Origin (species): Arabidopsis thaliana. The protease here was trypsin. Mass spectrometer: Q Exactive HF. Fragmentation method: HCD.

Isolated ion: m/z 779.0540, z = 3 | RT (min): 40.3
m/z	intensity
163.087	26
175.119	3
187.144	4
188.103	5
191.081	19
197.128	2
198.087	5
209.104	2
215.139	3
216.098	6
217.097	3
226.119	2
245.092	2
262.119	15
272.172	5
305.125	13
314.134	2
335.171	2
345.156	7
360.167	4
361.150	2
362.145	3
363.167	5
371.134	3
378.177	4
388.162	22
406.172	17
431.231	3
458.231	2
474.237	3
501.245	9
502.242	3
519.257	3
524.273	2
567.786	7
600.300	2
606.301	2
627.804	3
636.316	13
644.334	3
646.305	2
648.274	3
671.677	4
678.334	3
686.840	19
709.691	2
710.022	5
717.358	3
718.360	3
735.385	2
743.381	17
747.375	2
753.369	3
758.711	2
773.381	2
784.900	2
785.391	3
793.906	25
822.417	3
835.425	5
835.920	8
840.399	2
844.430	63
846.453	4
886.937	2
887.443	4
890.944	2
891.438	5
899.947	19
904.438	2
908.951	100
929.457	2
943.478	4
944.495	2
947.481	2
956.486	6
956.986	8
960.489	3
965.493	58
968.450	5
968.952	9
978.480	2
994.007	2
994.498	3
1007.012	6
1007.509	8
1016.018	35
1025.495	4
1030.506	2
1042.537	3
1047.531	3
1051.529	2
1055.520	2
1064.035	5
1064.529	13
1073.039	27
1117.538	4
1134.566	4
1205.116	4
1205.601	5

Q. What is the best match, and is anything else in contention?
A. [Carbamyl]-FNTLETTLTHSSGPASYGRPR (probable, 90%)

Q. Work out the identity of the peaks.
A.
163.087 a1
175.119 y1
187.144 internal TL-CO
188.103 internal NT-CO
191.081 b1
197.128 internal TL-H2O
198.087 internal NT-H2O
215.139 internal TL
216.098 internal NT
226.119 internal GPA
272.172 y2
305.125 b2
378.177 a3
388.162 b3-H2O
406.172 b3
501.245 b4-H2O
519.257 b4
524.273 y10²⁺
567.786 y11²⁺
627.804 y12-NH3²⁺
636.316 y12²⁺
686.840 y13²⁺
718.360 y6-NH3
735.385 y6
743.381 y14²⁺
773.381 p-NH3³⁺
784.900 y15-H2O²⁺
785.391 y15-NH3²⁺
793.906 y15²⁺
835.425 y16-H2O²⁺
835.920 y16-NH3²⁺
844.430 y16²⁺
899.947 y17-H2O²⁺
908.951 y17²⁺
943.478 y9-NH3
956.486 y18-H2O²⁺
956.986 y18-NH3²⁺
965.493 y18²⁺
1007.012 y19-H2O²⁺
1007.509 y19-NH3²⁺
1016.018 y19²⁺
1030.506 y10-NH3
1047.531 y10
1064.035 y20-H2O²⁺
1064.529 b9
1073.039 y20²⁺
1117.538 y11-NH3
1134.566 y11